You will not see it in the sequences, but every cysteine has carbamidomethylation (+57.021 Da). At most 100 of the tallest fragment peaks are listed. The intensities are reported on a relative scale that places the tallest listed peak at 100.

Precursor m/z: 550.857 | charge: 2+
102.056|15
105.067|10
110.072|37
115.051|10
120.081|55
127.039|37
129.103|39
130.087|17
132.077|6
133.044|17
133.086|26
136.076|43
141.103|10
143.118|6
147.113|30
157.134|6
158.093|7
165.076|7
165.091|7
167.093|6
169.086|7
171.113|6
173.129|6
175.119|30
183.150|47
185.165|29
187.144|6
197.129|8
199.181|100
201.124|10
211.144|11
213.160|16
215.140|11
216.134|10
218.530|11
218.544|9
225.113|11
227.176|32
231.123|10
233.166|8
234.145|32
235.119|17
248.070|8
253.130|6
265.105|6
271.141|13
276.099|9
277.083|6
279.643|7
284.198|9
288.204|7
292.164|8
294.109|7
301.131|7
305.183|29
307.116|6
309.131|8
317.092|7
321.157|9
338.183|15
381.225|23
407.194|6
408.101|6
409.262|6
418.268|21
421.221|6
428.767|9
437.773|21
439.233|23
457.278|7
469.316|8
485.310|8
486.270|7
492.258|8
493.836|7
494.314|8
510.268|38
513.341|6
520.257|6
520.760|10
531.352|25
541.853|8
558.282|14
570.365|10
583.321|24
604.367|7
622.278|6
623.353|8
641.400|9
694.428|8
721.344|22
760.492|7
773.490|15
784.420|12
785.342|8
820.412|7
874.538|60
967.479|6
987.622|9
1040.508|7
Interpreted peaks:
147.11  y1 +K
234.15  y2 +S
305.18  y3 +A
418.27  y4 +L
531.35  y5 +L
773.49  y6 +K[+114.0429]
874.54  y7 +T
437.77  y7++
987.62  y8 +L
494.31  y8++
227.18  b2 +LL
570.37  b4 +TK[+114.0429]
129.10  y1-H2O
130.09  y1-NH3
216.13  y2-H2O
201.12  y4-NH3++
513.34  y5-H2O
428.77  y7-H2O++
485.31  y8-H2O++
199.18  a2
541.85  precursor-H2O++
457.28  internal LTK[+114.0429]
469.32  internal K[+114.0429]LL
Likeliest peptide: LLTK[+114.0429]LLASK
Match confidence: 99%
Mods: a diglycine remnant of ubiquitin on K4
Explained intensity: 34%
Protein match: Protein fem-1 homolog C (FEM1C, Q96JP0)
Position in protein: 18-26
Protein's organism: Homo sapiens
Measured neutral mass: 1099.699 Da
Order not fixed by the main ion series: none

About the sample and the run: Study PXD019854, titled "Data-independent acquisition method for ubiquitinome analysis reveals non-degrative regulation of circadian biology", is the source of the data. organism=Homo sapiens. Conditions of this sample: strain: U2OS; material: cells; treatment: MG132 (proteasome inhibitor); dose: 10 µM; time: 4 h; medium: DMEM with 10% fetal bovine serum; extract: diGly (K-ε-GG) antibody enrichment; fraction: pool P2. The digesting enzyme was trypsin. Instrument: Q Exactive; fragmentation: HCD.